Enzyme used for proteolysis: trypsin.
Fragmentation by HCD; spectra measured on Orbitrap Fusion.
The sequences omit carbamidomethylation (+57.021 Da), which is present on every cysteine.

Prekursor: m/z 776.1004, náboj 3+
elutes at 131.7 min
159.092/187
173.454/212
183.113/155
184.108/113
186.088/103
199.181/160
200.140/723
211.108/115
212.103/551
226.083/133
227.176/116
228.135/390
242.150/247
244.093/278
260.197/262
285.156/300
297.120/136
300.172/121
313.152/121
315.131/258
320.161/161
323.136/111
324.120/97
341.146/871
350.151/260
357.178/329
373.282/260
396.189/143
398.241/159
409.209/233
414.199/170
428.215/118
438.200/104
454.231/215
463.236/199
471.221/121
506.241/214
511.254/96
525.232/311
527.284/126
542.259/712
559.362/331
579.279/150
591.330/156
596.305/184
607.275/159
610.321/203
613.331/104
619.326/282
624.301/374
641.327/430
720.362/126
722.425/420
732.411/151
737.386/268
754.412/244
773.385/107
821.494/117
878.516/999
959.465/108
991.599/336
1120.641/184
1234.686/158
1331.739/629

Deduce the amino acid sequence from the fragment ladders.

The precursor sits at m/z 776.1004 with charge 3+, so the neutral mass is 2325.279 Da.

y series read C-terminus first; origin at water plus a proton (19.018):
y2 260.197: +241.179 = a gap, perhaps K + L/I
y3 373.282: +113.085 = L/I
y4 559.362: +186.080 = W
y5 722.425: +163.063 = Y
y6 821.494: +99.069 = V
y7 878.516: +57.022 = G
y8 991.599: +113.083 = L/I
y9 1120.641: +129.042 = E
y10 1234.686: +114.045 = N
y11 1331.739: +97.053 = P
From the end of the y ladder to the whole peptide (MH+): 994.55 = a stretch of undetermined residues

The b ladder begins at 1.007 (a proton) and is read from the N-terminus:
b2 228.135: +227.128 = a gap, perhaps A + R, or L/I + N, or Q + V
b3 357.178: +129.043 = E
b4 471.221: +114.043 = N
b5 542.259: +71.038 = A
b6 641.327: +99.068 = V
b7 754.412: +113.085 = L/I

From b 754.412, y 1331.739 and the neutral mass: 241.14 = a gap, perhaps L/I + Q

What the steps support is {227.128}ENAVL{241.14}PNELGVYWL{241.179}; they leave the rest open. L stands for leucine or isoleucine, which have the same mass.

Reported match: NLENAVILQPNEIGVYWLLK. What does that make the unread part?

Gap 227.128 -> NL (227.127)
Gap 241.14 -> LQ (241.143)
Gap 241.179 -> LK (241.179)
The peptide's calculated mass is 2325.273 Da.

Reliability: 99%
Peak identities: 159.092 immonium W; 184.108 int PN-CO; 186.088 int NA; 199.181 int IL-CO; 200.140 a2; 211.108 b2-NH3; 212.103 int PN; 226.083 int EN-H2O; 227.176 int IL; 228.135 b2; 242.150 int LQ; 244.093 int EN; 260.197 y2; 285.156 int NAV; 297.120 int ENA-H2O; 300.172 int WL; 315.131 int ENA; 320.161 int GVY; 323.136 int PNE-H2O; 341.146 int PNE; 350.151 int YW; 357.178 b3; 373.282 y3; 398.241 int NAVI; 414.199 int ENAV; 428.215 int LENA; 454.231 int PNEI; 463.236 int YWL; 471.221 b4; 506.241 int GVYW; 511.254 int PNEIG; 525.232 b5-NH3; 542.259 b5; 559.362 y4; 610.321 int PNEIGV; 613.331 a6; 624.301 b6-NH3; 641.327 b6; 722.425 y5; 737.386 b7-NH3; 754.412 b7; 821.494 y6; 878.516 y7; 991.599 y8; 1120.641 y9; 1234.686 y10; 1331.739 y11